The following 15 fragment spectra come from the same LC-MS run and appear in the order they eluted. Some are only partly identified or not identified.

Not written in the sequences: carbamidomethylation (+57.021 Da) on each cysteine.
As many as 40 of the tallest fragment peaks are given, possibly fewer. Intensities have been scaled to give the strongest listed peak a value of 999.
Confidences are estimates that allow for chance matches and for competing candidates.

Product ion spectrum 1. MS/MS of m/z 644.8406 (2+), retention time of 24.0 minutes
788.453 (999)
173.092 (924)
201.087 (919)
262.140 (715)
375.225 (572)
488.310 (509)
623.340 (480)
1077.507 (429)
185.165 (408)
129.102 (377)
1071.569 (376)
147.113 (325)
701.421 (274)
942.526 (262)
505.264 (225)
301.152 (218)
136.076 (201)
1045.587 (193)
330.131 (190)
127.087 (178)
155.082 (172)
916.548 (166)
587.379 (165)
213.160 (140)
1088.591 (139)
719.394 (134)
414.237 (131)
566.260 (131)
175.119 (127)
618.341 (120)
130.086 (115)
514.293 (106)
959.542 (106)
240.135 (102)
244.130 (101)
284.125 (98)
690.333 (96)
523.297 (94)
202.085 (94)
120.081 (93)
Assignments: 788.453: y7, 173.092: a2, 201.087: b2, 262.140: y2, 375.225: y3, 488.310: y4, 185.165: int VL-CO, 129.102: y1-H2O, 1071.569: y9-NH3, 147.113: y1, 701.421: y6, 942.526: y8-NH3, 301.152: int EK(carb), 330.131: b3, 587.379: y5, 213.160: int VL, 1088.591: y9, 414.237: int SNVL, 130.086: y1-NH3, 244.130: y2-H2O, 202.085: int SN
Best match: AEEK(carb)SNVLLDK
Confidence in the match: 0.90
Next best: -
Monoisotopic mass: 1287.6670 Da
Cleavages seen: 9 of 10

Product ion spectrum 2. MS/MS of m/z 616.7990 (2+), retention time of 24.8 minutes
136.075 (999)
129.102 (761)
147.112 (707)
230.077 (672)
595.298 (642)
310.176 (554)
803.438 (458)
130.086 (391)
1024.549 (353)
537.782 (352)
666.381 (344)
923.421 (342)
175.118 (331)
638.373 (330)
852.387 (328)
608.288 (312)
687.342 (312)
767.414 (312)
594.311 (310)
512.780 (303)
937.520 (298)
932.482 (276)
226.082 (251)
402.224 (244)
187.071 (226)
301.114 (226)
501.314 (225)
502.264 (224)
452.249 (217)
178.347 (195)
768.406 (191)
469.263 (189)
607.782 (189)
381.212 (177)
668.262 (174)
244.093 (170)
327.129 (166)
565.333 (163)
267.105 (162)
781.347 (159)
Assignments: 136.075: immonium Y, 129.102: y1-H2O, 147.112: y1, 230.077: b2, 310.176: y2, 803.438: y7, 130.086: y1-NH3, 537.782: y10^2+, 666.381: y6, 923.421: b9, 852.387: b8, 608.288: precursor-NH3^2+, 932.482: y8, 402.224: y7^2+, 301.114: b3, 502.264: y9^2+, 452.249: y4, 381.212: y3, 668.262: b6, 565.333: y5, 781.347: b7
Best match: (carb)-DAAEHTLAAYK
Confidence in the match: 0.85
Next best: -
Monoisotopic mass: 1231.5833 Da
Cleavages seen: 10 of 10

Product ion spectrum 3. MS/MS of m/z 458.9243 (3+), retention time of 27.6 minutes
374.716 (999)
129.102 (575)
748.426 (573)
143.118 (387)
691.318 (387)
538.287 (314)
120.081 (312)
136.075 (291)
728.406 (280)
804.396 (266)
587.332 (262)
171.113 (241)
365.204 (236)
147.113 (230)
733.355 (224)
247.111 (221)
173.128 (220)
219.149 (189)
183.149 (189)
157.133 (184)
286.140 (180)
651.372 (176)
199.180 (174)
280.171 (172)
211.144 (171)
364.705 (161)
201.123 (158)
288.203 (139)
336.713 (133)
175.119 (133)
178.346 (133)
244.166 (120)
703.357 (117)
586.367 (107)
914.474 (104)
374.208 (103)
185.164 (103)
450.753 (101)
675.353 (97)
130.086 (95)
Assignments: 136.075: immonium Y, 587.332: b5, 244.166: y2, 675.353: y6
Best match: YGRPLLGCTIKP
Confidence in the match: 0.75
Next best: -

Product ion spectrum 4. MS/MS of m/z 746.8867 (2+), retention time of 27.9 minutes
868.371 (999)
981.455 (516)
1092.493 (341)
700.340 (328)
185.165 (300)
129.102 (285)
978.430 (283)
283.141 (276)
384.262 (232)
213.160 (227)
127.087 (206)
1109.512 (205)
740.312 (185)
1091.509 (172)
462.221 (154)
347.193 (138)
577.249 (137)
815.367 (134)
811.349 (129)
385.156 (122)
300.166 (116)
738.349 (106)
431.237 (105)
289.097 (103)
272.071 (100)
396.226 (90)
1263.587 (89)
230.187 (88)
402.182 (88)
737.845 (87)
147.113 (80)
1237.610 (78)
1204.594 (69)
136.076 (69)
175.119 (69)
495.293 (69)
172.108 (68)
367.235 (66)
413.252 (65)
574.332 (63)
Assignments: 868.371: y8, 981.455: y9, 1092.493: y10-NH3, 185.165: a2, 129.102: y1-H2O, 384.262: b3, 213.160: b2, 1109.512: y10, 740.312: y6, 1091.509: y10-H2O, 462.221: y4, 347.193: y3, 577.249: y5, 811.349: y7, 300.166: int K(carb)Q, 1263.587: y11-NH3, 147.113: y1, 136.076: immonium Y, 495.293: b4-NH3, 367.235: b3-NH3, 413.252: int LK(carb)Q
Best match: VLK(carb)QIGAYDDAEK
Confidence in the match: 0.90
Next best: -
Monoisotopic mass: 1491.7569 Da
Cleavages seen: 10 of 12

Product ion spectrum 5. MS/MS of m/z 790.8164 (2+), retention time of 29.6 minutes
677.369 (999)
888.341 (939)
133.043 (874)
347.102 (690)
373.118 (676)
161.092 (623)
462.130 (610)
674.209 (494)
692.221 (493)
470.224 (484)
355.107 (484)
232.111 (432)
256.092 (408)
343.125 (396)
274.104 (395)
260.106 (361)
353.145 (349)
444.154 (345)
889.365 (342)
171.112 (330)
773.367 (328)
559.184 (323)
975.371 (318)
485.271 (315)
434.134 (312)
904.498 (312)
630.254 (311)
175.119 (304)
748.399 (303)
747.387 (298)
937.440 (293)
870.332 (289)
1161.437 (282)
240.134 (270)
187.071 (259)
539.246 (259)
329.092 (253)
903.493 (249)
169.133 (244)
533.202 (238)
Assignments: 888.341: b8, 133.043: immonium C(cam), 347.102: int CAD, 373.118: b3-H2O, 161.092: y2, 462.130: int CADD, 674.209: b6-H2O, 692.221: b6, 470.224: int PVSGE, 256.092: int SGE-H2O, 274.104: int SGE, 444.154: b4-H2O, 559.184: b5-H2O, 975.371: b9, 434.134: int SGEC, 630.254: int PVSGEC, 870.332: b8-H2O, 1161.437: b11
Best match: ETCADDPVSGECVAA
Confidence in the match: 0.90
Next best: -
Monoisotopic mass: 1579.6130 Da
Cleavages seen: 5 of 14

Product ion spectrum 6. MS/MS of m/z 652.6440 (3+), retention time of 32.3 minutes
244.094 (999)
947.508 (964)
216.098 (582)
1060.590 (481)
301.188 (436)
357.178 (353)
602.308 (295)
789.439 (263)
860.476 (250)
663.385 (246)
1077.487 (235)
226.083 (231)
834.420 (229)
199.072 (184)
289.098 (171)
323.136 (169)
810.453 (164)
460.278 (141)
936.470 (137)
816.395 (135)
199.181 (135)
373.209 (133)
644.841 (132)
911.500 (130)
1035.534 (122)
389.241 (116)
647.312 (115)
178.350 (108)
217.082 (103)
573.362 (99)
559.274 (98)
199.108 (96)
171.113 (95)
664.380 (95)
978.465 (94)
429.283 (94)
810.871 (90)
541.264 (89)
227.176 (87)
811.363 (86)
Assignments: 301.188: y3, 663.385: y6, 834.420: y16^2+, 289.098: b2, 810.453: y7, 911.500: y8, 978.465: precursor^2+, 429.283: y4
Best match: QCPTIDGGSETFSFKPGK
Confidence in the match: 0.90
Next best: -
Monoisotopic mass: 1954.9095 Da
Cleavages seen: 6 of 17

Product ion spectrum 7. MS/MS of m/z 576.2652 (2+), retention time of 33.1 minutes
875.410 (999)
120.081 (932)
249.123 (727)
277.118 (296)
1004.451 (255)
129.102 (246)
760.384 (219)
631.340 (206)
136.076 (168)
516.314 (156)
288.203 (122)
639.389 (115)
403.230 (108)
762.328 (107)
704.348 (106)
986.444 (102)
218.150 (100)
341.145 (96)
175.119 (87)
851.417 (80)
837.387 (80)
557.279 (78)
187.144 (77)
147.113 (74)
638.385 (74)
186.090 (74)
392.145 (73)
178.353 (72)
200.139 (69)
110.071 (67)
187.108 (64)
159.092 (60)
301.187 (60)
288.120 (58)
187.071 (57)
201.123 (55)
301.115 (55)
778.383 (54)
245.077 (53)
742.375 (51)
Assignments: 120.081: immonium F, 704.348: y6, 175.119: y1, 851.417: y7, 557.279: y5, 110.071: immonium H, 301.115: b3
Best match: (carb)-AGEFFSSAHR
Confidence in the match: 0.35
Next best: -

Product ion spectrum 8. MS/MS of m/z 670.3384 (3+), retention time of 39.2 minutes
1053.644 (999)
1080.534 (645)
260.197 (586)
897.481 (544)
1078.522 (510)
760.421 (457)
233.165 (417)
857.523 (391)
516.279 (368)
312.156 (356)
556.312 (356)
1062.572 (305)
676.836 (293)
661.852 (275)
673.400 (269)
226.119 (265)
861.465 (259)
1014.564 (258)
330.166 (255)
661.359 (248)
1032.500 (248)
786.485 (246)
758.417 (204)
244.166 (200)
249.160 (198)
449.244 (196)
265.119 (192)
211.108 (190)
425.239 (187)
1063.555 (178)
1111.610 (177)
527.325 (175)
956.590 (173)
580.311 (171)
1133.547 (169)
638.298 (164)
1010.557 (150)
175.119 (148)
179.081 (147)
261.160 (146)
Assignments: 516.279: y5, 1014.564: y10, 244.166: y2, 580.311: y11-H2O^2+, 179.081: a1
Best match: (carb)-YETNPALYGELAKGQSPK
Confidence in the match: 0.35
Next best: -

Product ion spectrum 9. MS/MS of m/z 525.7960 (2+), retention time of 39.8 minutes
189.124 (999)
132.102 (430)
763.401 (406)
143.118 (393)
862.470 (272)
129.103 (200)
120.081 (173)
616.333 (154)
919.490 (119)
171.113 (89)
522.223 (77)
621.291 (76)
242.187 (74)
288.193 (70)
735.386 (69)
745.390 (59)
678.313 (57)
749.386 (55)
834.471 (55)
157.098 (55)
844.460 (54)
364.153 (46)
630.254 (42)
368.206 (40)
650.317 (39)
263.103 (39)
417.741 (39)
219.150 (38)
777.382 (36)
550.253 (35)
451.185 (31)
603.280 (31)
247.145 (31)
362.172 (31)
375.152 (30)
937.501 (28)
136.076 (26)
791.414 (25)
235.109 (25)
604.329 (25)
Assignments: 189.124: y2, 132.102: y1, 763.401: b7, 862.470: b8, 129.103: int VG-CO, 120.081: immonium F, 616.333: b6, 919.490: b9, 171.113: y2-H2O, 242.187: b2, 288.193: y3, 745.390: b7-H2O, 834.471: a8, 157.098: int VG, 844.460: b8-H2O, 364.153: int TDF, 263.103: int DF, 219.150: int FV-CO, 451.185: int STDF, 247.145: int FV, 362.172: int DFV, 375.152: int ASTD, 937.501: y9, 235.109: int DF-CO
Best match: LKASTDFVGL
Confidence in the match: 0.99
Next best: -
Monoisotopic mass: 1049.5757 Da
Cleavages seen: 6 of 9

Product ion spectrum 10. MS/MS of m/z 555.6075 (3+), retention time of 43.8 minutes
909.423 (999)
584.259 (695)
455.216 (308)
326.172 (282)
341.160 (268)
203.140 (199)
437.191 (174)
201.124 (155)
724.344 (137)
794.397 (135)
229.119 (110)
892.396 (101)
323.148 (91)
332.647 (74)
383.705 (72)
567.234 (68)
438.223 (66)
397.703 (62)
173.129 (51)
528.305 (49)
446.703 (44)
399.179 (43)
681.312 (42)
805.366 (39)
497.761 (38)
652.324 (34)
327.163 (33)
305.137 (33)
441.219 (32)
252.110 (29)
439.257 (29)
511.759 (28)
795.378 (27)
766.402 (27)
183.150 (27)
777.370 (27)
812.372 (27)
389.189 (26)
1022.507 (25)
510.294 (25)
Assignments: nothing assigned
Best match: no peptide assigned

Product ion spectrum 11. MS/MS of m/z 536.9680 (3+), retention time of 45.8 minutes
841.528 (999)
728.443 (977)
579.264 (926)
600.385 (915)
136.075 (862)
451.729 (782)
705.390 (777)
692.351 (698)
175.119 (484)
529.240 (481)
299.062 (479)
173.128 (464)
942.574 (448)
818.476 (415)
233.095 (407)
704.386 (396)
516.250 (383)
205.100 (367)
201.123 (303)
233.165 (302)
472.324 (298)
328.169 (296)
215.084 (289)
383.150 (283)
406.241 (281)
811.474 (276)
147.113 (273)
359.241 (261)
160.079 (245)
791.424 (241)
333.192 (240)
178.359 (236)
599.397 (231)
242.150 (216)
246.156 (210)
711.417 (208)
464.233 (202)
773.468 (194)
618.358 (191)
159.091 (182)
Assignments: 705.390: y6, 692.351: b6, 175.119: y1, 818.476: y7, 383.150: b3, 791.424: b7, 618.358: y5
Best match: (carb)-MHAPVLVLSDSLKR
Confidence in the match: 0.80
Next best: -

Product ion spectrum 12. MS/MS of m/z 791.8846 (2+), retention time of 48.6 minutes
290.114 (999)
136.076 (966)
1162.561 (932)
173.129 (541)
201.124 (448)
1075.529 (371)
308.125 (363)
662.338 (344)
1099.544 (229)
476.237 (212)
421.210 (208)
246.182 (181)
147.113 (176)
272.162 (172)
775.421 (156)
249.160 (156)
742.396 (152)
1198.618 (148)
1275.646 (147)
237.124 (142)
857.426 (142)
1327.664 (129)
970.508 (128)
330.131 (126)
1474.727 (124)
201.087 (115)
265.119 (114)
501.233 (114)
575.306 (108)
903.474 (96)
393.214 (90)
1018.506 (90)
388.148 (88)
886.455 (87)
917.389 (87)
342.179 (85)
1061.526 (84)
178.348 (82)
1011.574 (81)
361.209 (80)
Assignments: 290.114: b2-H2O, 136.076: immonium Y, 1162.561: y11, 173.129: int IS-CO, 201.124: int IS, 1075.529: y10, 308.125: b2, 662.338: y6, 476.237: y4, 421.210: b3, 246.182: y2, 147.113: y1, 775.421: y7, 1275.646: y12, 330.131: int VDD, 575.306: y5, 903.474: y8, 393.214: a3, 1018.506: y9, 388.148: int SGDQ, 886.455: y8-NH3, 361.209: y3
Best match: (carb)-TYISGDQLSVDDVK
Confidence in the match: 0.85
Next best: -
Monoisotopic mass: 1581.7522 Da
Cleavages seen: 12 of 13

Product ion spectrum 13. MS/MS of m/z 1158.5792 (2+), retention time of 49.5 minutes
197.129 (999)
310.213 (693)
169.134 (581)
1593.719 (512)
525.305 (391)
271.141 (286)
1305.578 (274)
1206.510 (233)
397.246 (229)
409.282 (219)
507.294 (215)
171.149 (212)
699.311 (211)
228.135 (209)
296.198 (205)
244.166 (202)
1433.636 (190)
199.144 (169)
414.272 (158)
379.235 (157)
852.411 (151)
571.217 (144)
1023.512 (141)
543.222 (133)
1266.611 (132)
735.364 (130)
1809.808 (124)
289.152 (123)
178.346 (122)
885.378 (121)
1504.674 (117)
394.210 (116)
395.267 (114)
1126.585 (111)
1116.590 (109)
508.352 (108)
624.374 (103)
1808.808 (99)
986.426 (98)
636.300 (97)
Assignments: 310.213: int PVL, 1593.719: y15, 525.305: int PVLSQ, 271.141: y3-H2O, 397.246: int PVLS, 409.282: int VPVL, 171.149: a2, 699.311: int PDDGWK, 296.198: b3, 199.144: b2, 571.217: int PDDGW, 1023.512: y10, 1266.611: y12, 1809.808: y17 isotope, 289.152: y3, 395.267: b4, 508.352: b5, 1808.808: y17
Best match: VVPVLSQPDDGWKGETGYVQAA
Confidence in the match: 0.90
Next best: -
Monoisotopic mass: 2315.1434 Da
Cleavages seen: 8 of 21

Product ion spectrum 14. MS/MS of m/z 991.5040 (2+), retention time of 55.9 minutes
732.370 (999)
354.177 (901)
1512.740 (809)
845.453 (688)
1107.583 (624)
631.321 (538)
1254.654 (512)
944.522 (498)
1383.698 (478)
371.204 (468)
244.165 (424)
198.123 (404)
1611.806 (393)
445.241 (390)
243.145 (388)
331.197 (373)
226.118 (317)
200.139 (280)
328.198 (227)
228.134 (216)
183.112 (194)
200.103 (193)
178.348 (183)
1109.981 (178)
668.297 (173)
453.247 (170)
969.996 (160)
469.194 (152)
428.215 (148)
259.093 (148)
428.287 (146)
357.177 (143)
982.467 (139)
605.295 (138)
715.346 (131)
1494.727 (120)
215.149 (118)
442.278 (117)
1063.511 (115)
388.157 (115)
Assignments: 732.370: y6, 354.177: b3-NH3, 1512.740: y12, 845.453: y7, 1107.583: y9, 631.321: y5, 1254.654: y10, 944.522: y8, 1383.698: y11, 371.204: b3, 244.165: y2, 1611.806: y13, 445.241: y4, 243.145: b2, 331.197: y3, 226.118: b2-NH3, 200.139: int QV-CO, 228.134: int QV, 200.103: int AQ, 453.247: b4-NH3, 428.215: y4-NH3, 259.093: int EE, 357.177: int QVE, 715.346: y6-NH3, 1494.727: y12-H2O, 215.149: a2
Best match: K(carb)AQVEEFYVITWNSPK
Confidence in the match: 0.50
Next best: (carb)-KAQVEEFYVITWNSPK 0.40
Positional isomers that this scan does not fully resolve.

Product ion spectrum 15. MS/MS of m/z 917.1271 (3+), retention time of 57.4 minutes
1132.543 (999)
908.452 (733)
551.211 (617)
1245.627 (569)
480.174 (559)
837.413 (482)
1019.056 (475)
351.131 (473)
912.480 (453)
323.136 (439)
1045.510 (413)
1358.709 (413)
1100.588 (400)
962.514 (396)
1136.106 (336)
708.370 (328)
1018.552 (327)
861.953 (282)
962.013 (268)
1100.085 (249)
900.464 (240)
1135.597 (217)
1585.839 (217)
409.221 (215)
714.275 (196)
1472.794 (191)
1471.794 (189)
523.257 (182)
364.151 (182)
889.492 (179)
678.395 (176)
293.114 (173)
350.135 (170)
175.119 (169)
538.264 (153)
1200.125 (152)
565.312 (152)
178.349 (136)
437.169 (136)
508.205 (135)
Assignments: 1132.543: y10, 908.452: y8, 551.211: b5, 1245.627: y11, 480.174: b4, 837.413: y7, 1019.056: y18^2+ isotope, 351.131: b3, 912.480: y16^2+, 323.136: a3, 1045.510: y9, 1358.709: y12, 1100.588: y19^2+ isotope, 962.514: y17^2+ isotope, 1136.106: y20^2+ isotope, 708.370: y6, 1018.552: y18^2+, 861.953: y15^2+, 962.013: y17^2+, 1100.085: y19^2+, 1135.597: y20^2+, 1585.839: y14, 409.221: y3, 714.275: b6, 1472.794: y13 isotope, 1471.794: y13, 523.257: y9^2+, 364.151: int YEA, 293.114: int YE, 350.135: int GYE, 175.119: y1, 538.264: y4, 1200.125: y21^2+
Best match: (carb)-SGYEAYLVTHNLLISHAEAVEAYR
Confidence in the match: 0.90
Next best: -
Monoisotopic mass: 2748.3507 Da
Cleavages seen: 19 of 23

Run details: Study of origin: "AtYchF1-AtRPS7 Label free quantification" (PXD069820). The sample derives from Arabidopsis thaliana. Conditions of this sample: material: whole seedlings; time: 11 days old. Digestion was done with trypsin. Instrument: Orbitrap Fusion Lumos; fragmentation: HCD.